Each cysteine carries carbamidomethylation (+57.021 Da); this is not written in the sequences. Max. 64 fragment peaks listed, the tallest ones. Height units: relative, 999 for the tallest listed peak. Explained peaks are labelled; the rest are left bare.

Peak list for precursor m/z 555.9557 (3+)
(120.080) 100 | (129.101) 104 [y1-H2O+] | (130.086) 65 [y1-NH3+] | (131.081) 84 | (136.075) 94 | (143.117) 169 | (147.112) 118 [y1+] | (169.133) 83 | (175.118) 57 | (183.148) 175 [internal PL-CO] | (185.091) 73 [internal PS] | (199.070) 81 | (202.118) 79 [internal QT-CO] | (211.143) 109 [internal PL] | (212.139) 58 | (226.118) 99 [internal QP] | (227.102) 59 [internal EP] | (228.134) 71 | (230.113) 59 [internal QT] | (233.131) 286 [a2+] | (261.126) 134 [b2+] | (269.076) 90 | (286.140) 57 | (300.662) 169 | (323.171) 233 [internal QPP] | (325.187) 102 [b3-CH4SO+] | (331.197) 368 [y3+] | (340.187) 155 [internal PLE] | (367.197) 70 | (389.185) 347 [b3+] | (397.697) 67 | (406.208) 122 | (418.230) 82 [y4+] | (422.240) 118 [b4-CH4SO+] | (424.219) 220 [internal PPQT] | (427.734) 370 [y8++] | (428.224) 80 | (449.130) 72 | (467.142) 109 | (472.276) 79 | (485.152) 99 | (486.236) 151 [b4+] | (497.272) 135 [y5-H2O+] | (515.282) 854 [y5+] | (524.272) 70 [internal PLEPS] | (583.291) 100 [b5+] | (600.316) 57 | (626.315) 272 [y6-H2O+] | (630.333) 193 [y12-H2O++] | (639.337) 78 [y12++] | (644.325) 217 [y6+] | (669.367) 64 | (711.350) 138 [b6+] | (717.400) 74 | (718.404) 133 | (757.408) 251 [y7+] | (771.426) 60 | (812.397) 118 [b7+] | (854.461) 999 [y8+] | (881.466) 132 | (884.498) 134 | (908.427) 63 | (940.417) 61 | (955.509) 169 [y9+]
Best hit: M[+15.9949]IQPPQTPLEPSPSK
Probability correct: 0.99
Alternative assignments: none close
Modified residues: oxidation on M1 | Theoretical neutral mass: 1664.8444 Da | Precursor error: +0.5 ppm | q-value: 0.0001 | Protein: CGL160/ATPI domain-containing protein (KIW84_073667, A0A9D4ZZC8) | Protein positions: 89-103 | Precursor neutral mass: 1664.845 Da | Residues the ladder does not order: M1-I2, P13-S14

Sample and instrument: In terms of species, the sample is from Lathyrus oleraceus. Sample details: material: chloroplast membrane fraction; extract: sucrose gradient membrane fraction, in-gel tryptic digest. The enzyme used for digestion was trypsin. The experiment used Orbitrap Eclipse as its mass spectrometer.